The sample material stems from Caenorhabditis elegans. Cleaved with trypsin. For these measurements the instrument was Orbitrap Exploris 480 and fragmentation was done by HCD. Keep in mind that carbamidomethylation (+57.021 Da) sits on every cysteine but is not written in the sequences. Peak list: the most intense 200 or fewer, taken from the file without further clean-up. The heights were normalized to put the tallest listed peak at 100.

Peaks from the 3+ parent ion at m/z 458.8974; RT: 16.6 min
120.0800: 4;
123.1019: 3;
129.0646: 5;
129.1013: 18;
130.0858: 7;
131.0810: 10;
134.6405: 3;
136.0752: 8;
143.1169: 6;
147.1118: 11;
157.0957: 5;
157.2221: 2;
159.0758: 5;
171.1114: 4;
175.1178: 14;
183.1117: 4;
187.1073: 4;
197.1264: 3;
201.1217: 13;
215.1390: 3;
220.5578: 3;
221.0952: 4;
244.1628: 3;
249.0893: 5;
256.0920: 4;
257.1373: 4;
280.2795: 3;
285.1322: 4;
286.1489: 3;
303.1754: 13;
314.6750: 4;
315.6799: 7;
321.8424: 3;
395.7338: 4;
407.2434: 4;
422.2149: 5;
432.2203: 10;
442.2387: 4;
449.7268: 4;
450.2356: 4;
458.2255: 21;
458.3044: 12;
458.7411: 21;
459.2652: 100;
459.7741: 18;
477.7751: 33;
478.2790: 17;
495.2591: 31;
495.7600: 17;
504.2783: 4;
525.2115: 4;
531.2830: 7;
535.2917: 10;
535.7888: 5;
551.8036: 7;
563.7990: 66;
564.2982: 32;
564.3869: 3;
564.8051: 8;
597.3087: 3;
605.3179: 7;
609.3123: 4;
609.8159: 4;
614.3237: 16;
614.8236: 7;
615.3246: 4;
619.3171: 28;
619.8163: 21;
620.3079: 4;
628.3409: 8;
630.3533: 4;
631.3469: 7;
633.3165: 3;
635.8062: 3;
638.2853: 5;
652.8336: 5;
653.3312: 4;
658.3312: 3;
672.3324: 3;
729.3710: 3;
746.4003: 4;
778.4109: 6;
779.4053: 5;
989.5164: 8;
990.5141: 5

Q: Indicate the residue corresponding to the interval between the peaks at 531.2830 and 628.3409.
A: It works out to 97.0579, which fits proline (P) (residue mass 97.0528).

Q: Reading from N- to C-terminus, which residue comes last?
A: That is arginine (R).

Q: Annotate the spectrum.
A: y1 (175.1178), y2 (303.1754), y3 (432.2203), y4 (531.2830), y5 (628.3409), y5 2+ (314.6750), y8 2+ (477.7751), y9 2+ (535.2917), y10 2+ (563.7990), y11 2+ (614.3237), b2 (249.0893), y2-NH3 (286.1489), y4-H2O 2+ (257.1373), y11-H2O 2+ (605.3179), a2 (221.0952), internal DGRL (442.2387), y8 2+ isotope (478.2790), y9 2+ isotope (535.7888), y10 2+ isotope (564.2982), y10 2+ 2nd isotope (564.8051), y11 2+ isotope (614.8236), y11 2+ 2nd isotope (615.3246)

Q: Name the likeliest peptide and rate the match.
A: M[Oxidation]TGDGRLPVEQR
Certainty: very high, 99%

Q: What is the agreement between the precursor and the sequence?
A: Against the calculated m/z of 458.8980, the error is -1.3 ppm.

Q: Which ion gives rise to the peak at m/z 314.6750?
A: The identity of the m/z 314.6750 peak is y5 2+: the last 5 residues (PVEQR), charge 2+.